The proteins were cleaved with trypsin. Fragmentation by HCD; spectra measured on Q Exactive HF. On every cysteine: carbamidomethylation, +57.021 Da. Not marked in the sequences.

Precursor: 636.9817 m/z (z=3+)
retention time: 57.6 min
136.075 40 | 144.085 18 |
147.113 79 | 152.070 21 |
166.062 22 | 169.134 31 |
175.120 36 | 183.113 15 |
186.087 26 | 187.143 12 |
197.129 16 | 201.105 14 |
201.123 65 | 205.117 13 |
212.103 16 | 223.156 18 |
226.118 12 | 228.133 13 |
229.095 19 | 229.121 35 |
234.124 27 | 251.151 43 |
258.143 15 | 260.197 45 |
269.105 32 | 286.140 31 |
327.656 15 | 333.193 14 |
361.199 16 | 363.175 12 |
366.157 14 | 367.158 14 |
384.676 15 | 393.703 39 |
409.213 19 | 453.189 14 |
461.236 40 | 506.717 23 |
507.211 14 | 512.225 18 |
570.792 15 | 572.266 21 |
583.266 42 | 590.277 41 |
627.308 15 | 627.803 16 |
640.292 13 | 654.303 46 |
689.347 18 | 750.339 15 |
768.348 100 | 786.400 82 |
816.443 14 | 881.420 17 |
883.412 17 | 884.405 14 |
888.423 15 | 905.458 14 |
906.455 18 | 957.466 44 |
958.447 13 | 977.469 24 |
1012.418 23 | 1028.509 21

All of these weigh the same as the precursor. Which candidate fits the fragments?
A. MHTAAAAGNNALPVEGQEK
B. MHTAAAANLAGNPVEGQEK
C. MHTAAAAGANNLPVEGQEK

Answer: B (MHTAAAANLAGNPVEGQEK).

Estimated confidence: confident, 99%
Ions assigned: 147.11 y1; 169.13 internal-PV-CO; 186.09 internal-AN; 197.13 internal-PV; 212.10 internal-NP; 228.13 internal-NL; 258.14 y2-H2O; 269.11 b2; 286.14 internal-VEG; 327.66 b7 2+; 384.68 b8 2+; 393.70 y7 2+; 461.24 y4; 512.23 b5; 572.27 y5-H2O; 583.27 b6; 590.28 y5; 640.29 internal-PVEGQE; 654.30 b7; 689.35 y6; 750.34 b8-H2O; 768.35 b8; 786.40 y7; 881.42 b9; 883.41 y8-NH3; 957.47 y9; 1028.51 y10